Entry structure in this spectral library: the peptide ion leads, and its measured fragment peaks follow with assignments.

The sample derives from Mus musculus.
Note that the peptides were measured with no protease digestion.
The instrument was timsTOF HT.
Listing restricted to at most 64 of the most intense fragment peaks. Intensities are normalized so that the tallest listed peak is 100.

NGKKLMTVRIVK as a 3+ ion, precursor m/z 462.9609
	240.6540[19]
	253.6596[14]
	272.0979[19]
	358.2475[25] y(6)++
	373.1633[15]
	392.6265[16]
	399.7181[15]
	409.5942[16]
	423.7693[28] y(7)++
	424.9472[25] y(11)+++
	425.2765[19]
	428.2714[20]
	428.2969[15]
	428.6089[51]
	437.2408[16]
	448.8404[16]
	450.2556[16]
	455.2650[16]
	455.6584[14]
	455.7457[26]
	457.2888[100] precursor-NH3+++
	459.0592[20]
	459.4606[20]
	476.8060[14]
	479.9520[14]
	480.3092[20] y(8)++
	480.3171[21]
	480.8078[42]
	481.2899[15]
	499.3053[14]
	506.2997[18] b(9)-NH3++
	514.8070[21] b(9)++
	519.7690[19]
	519.7795[38]
	530.0483[15]
	537.3021[15]
	541.9810[15]
	544.3601[25] y(9)++
	544.8582[28] y(9)++ isotope
	548.2945[54]
	571.8503[36]
	572.8821[21]
	574.8187[17]
	578.3593[22]
	599.8954[19] y(10)-NH3++
	606.8879[22]
	607.3909[22]
	608.4034[43] y(10)++
	614.4297[24] y(5)+
	615.4443[17]
	620.8834[21] b(11)++
	629.4243[15]
	629.8990[41]
	635.8705[17]
	636.3589[15]
	636.9200[18] y(11)++
	637.4088[14]
	637.4178[23] y(11)++ isotope
	643.3427[16]
	682.3168[20]
	715.4894[32] y(6)+
	846.5069[19] y(7)+
	847.5284[18]
	959.6000[20] y(8)+
Assignment confidence: very high